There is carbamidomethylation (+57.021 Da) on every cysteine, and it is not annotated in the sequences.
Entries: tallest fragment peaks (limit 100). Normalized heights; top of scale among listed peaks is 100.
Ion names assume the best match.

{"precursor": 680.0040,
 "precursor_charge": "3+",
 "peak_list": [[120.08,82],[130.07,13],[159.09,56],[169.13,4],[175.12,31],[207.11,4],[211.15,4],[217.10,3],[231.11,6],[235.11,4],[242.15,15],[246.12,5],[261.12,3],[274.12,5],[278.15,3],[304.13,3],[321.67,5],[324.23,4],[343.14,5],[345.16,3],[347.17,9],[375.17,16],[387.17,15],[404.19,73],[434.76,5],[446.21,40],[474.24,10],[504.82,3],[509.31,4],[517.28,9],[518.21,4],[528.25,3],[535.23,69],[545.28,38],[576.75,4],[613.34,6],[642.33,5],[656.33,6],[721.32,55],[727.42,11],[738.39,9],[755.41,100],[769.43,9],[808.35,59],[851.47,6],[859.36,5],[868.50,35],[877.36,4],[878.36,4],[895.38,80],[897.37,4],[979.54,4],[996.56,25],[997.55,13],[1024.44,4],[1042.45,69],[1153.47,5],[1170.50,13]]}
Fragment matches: 175.12: y1+ +R; 347.17: y3+ +GD; 404.19: y4+ +G; 535.23: y5+ +M; 721.32: y6+ +W; 808.35: y7+ +S; 895.38: y8+ +S; 1042.45: y9+ +F; 1170.50: y10+ +Q; 474.24: b4+; 545.28: b5+ +A; 642.33: b6+ +P; 755.41: b7+ +L; 868.50: b8+ +I; 996.56: b9+ +Q; 387.17: y4-NH3+; 518.21: y5-NH3+; 878.36: y8-NH3+; 1024.44: y9-H2O+; 1153.47: y10-NH3+; 576.75: y10-H2O++; 528.25: b5-NH3+; 738.39: b7-NH3+; 851.47: b8-NH3+; 979.54: b9-NH3+; 169.13: a2+; 517.28: a5+; 727.42: a7+; 207.11: internal-FS-CO; 211.15: internal-PL; 217.10: internal-FS-H2O; 235.11: internal-FS; 242.15: internal-IQ; 246.12: internal-SW-CO; 261.12: internal-PY; 274.12: internal-SW; 324.23: internal-PLI; 375.17: internal-PYN; 446.21: internal-PYNA; 120.08: Imm-F; 159.09: Imm-W
Sequence: VPYNAPLIQFSSWMGGDR
Confidence: firm, 99%
Modified residues: none
Chemical formula: C93H136N24O26S
Monoisotopic mass: 2036.9778 Da
Cleavages seen: 13 of 17
Observed mass: 2036.990 Da
Order taken from the database: V1-N4, G16-D17

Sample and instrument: Derived from Arabidopsis thaliana. The peptides result from digestion with trypsin. Mass spectrometer: Q Exactive.